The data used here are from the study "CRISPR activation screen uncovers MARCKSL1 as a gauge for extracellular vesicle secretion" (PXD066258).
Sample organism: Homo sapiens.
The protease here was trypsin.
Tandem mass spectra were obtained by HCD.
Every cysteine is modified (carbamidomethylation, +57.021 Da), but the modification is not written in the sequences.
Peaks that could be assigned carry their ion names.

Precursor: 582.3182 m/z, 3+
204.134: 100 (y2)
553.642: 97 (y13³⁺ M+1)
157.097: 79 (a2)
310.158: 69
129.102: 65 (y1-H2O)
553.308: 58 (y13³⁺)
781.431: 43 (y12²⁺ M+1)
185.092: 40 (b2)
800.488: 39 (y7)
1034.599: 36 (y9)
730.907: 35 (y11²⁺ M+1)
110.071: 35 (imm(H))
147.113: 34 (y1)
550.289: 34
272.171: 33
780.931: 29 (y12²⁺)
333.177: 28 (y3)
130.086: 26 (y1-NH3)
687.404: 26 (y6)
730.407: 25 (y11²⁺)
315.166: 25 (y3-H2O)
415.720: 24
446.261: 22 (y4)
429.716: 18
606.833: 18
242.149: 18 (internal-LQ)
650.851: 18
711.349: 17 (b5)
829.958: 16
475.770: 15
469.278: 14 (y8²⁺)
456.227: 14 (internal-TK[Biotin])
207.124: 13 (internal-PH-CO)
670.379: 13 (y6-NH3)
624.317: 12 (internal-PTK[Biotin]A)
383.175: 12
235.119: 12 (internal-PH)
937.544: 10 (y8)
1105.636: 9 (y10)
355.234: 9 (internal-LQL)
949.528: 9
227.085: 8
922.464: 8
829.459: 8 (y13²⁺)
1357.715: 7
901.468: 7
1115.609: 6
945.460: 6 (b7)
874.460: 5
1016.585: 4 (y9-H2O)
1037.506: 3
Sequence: SPTK[Biotin]APHLQLIEGK
Confidence in the match: very likely
PTMs: biotinylation on K4; Bond coverage: 12 of 13; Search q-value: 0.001